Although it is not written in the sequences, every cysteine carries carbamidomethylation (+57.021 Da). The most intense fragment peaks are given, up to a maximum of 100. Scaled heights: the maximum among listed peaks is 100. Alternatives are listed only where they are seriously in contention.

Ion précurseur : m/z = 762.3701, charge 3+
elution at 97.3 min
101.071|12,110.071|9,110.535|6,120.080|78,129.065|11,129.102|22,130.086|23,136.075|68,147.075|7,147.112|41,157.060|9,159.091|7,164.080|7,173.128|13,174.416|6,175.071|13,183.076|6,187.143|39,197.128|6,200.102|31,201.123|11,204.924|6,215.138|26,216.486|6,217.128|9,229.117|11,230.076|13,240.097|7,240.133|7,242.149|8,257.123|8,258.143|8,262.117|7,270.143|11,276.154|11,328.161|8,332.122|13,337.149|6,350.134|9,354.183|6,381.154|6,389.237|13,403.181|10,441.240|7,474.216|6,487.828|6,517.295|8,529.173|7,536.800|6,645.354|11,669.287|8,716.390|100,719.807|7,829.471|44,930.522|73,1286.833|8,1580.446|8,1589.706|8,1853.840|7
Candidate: SSIDAYDNFDNITLAQQLEK [high]
Theoretical neutral mass: 2284.0859 Da
Explained intensity: 81%
Precursor neutral mass: 2284.088 Da
Fragment assignments:
101.071: Q immonium
120.080: F immonium
129.102: y1-H2O
130.086: y1-NH3
136.075: Y immonium
147.075: a2
147.112: y1
157.060: b2-H2O
173.128: int SI-CO
175.071: b2
187.143: int IT-CO
197.128: int IT-H2O
200.102: int AQ
201.123: int SI
215.138: int IT
229.117: int ID
230.076: int DN
242.149: int QL
257.123: int QQ
258.143: y2-H2O
262.117: int NF
270.143: b3-H2O
276.154: y2
328.161: int AQQ
350.134: int DAY
389.237: y3
403.181: b4
441.240: int LAQQ
474.216: b5
517.295: y4
645.354: y5
716.390: y6
829.471: y7
930.522: y8

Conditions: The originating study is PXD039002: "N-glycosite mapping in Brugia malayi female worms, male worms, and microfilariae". Taxonomy: Brugia malayi. Recorded for this sample: material: whole worms; time: adult female; treatment: PNGase F deglycosylation in 18O water; extract: total tryptic peptides (no enrichment). Protease: trypsin. Fragmentation: HCD; instrument: Q Exactive.